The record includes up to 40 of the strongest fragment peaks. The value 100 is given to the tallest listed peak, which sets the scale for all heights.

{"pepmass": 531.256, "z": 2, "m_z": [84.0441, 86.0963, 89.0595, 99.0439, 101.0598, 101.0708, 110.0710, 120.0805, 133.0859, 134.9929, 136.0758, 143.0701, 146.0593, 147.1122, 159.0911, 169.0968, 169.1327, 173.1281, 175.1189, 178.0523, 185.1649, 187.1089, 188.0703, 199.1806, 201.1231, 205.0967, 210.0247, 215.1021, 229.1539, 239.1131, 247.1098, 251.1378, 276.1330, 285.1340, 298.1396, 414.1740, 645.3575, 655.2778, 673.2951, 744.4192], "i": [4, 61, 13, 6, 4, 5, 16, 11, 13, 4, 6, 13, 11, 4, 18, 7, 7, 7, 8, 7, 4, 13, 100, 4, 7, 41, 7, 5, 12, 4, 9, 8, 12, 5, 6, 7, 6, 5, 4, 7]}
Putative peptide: EFHTTGLAW 98%
Mods: none; Theoretical neutral mass: 1060.4978 Da; Cleavages seen: 4 of 8; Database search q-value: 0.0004; Protein: Adenylyl cyclase-associated protein 1 (Cap1, P40124); Neutral mass: 1060.497 Da; Residues the ladder does not order: E1-H3, T4-G6
Assigned peaks: {"y1": 205.10, "y2": 276.13, "b3": 414.17, "b6": 673.30, "b6-H2O": 655.28, "immonium E-H2O": 84.04, "immonium L/I": 86.10, "immonium H": 110.07, "immonium F": 120.08, "immonium W": 159.09}

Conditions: The origin of the sample is Mus musculus. Conditions of this sample: strain: C57BL/6J; material: testis; time: 8 weeks of age; extract: calmodulin immunoprecipitation eluate. The proteins underwent trypsin digestion. Spectra were acquired on Q Exactive HF. Processing: isotope clusters collapsed and converted to charge 1; other peaks left as measured.